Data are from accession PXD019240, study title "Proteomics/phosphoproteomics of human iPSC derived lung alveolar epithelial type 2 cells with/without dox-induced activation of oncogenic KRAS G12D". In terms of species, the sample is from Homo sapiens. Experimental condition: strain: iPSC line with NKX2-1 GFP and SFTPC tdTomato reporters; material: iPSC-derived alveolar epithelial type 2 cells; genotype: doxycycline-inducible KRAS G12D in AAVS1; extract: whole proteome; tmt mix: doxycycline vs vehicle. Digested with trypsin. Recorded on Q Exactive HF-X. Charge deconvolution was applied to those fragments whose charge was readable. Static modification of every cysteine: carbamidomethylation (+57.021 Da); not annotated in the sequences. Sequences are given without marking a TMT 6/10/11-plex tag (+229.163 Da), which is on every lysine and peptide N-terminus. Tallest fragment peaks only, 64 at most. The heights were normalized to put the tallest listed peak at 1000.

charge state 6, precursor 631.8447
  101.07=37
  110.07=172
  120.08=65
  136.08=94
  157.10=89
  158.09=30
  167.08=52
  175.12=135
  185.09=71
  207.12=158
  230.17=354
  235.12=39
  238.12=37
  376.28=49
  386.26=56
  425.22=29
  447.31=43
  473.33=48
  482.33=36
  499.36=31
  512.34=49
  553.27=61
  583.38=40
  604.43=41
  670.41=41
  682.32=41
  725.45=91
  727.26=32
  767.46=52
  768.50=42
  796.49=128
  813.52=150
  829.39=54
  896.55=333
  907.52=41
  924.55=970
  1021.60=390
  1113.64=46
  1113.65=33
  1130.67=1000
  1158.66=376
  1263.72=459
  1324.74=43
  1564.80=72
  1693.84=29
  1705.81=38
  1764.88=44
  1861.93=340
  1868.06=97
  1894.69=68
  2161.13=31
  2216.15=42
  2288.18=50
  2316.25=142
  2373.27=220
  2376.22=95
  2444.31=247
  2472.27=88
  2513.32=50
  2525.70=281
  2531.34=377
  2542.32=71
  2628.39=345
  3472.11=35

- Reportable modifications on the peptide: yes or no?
  Negative.

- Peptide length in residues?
  The peptide is 27 residues long.

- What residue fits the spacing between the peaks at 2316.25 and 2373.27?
  With a residue mass of 57.02, glycine (G) matches the gap of 57.02.

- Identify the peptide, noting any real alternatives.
  LRPEAQPHPSAGPKPAESKQYFEQYSR (confident)

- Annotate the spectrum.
  m/z 175.12: y1
m/z 425.22: y3
m/z 553.27: y4
m/z 682.32: y5
m/z 829.39: y6
m/z 1564.80: y10
m/z 1693.84: y11
m/z 1764.88: y12
m/z 1861.93: y13
m/z 2316.25: y15
m/z 2373.27: y16
m/z 2444.31: y17
m/z 2531.34: y18
m/z 2628.39: y19
m/z 499.36: b2
m/z 725.45: b4
m/z 796.49: b5
m/z 924.55: b6
m/z 1021.60: b7
m/z 1158.66: b8
m/z 158.09: y1-NH3
m/z 2513.32: y18-H2O
m/z 482.33: b2-NH3
m/z 907.52: b6-NH3
m/z 1324.74: b10-H2O
m/z 768.50: a5
m/z 896.55: a6
m/z 1130.67: a8
m/z 157.10: PS-CO internal
m/z 167.08: PS-H2O internal
m/z 185.09: PS internal
m/z 207.12: PH-CO internal
m/z 235.12: PH internal
m/z 512.34: GPK internal
m/z 583.38: AGPK internal
m/z 767.46: PSAGPK internal
m/z 101.07: Q immonium
m/z 110.07: H immonium
m/z 120.08: F immonium
m/z 136.08: Y immonium
m/z 230.17: whole tag